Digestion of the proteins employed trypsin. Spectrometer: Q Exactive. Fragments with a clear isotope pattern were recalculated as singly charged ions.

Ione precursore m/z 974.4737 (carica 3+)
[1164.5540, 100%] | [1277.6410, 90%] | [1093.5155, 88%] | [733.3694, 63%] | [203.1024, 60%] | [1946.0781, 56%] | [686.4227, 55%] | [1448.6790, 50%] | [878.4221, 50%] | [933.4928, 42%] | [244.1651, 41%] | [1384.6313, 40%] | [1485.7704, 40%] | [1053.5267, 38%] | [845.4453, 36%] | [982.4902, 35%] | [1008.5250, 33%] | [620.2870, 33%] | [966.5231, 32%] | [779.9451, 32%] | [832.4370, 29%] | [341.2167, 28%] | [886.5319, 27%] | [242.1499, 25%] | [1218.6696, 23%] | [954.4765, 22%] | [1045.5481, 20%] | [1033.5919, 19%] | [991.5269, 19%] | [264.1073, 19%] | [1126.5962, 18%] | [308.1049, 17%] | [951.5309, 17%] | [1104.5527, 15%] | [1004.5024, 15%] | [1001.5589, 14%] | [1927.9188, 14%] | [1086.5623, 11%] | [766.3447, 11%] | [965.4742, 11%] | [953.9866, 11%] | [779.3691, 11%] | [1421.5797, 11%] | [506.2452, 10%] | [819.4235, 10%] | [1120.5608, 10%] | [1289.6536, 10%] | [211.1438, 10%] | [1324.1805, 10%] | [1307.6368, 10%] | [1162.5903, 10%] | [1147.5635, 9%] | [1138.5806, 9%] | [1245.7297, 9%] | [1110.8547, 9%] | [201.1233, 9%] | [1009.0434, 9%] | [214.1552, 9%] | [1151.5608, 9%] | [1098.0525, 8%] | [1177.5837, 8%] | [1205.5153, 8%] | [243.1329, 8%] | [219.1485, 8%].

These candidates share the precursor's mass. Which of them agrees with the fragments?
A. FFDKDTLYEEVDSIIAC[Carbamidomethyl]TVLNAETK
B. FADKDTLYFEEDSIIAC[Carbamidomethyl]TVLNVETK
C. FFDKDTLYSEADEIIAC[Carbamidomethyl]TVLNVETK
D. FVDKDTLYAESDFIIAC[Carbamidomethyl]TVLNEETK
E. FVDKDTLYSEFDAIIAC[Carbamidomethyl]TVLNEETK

D fits best.

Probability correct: 99%
Explained peaks: 219.1485 -> a2+, 506.2452 -> y4+, 620.2870 -> y5+, 733.3694 -> y6+, 766.3447 -> b13++, 819.4235 -> b7+, 832.4370 -> y7+, 933.4928 -> y8+, 965.4742 -> b8-NH3+, 982.4902 -> b8+, 1053.5267 -> b9+, 1093.5155 -> y9+, 1151.5608 -> b20++, 1164.5540 -> y10+, 1277.6410 -> y11+, 1384.6313 -> b12+